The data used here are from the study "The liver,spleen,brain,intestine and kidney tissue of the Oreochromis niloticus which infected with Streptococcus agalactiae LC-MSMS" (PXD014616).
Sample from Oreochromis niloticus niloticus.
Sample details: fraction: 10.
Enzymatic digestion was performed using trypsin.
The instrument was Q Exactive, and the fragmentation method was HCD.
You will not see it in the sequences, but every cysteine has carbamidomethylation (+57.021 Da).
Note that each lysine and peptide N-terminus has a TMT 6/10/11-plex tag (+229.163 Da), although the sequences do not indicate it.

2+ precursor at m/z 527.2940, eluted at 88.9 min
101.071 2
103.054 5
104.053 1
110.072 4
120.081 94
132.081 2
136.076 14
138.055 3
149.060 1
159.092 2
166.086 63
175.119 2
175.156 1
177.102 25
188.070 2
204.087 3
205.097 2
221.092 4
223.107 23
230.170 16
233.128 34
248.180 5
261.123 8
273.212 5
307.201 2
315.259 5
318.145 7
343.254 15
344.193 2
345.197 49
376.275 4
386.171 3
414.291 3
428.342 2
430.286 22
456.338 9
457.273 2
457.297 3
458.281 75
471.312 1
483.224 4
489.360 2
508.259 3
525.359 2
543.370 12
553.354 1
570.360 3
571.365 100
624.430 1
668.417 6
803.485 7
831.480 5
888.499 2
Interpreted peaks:
mz,ion
166.086,y1 +F
223.107,y2 +G
386.171,y3 +Y
483.224,y4 +P
345.197,b1 +D
458.281,b2 +L
571.365,b3 +L
668.417,b4 +P
831.480,b5 +Y
888.499,b6 +G
205.097,y2-H2O
553.354,b3-H2O
430.286,a2
543.370,a3
803.485,a5
221.092,int(YG)
233.128,int(PY-CO)
261.123,int(PY)
318.145,int(PYG)
120.081,imm. F
136.076,imm. Y
230.170,whole tag
Suggested sequence: DLLPYGF
Estimated probability: 0.99
Modifications: only the fixed ones; Formula: C49[13C]4H77N8[15N]O13; Calculated mass: 1052.5745 Da; Precursor mass error: -1.0 ppm; Cleavages seen: 6 of 6; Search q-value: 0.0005; Protein: U5 small nuclear ribonucleoprotein 200 kDa helicase (SNRNP200, I3JX75)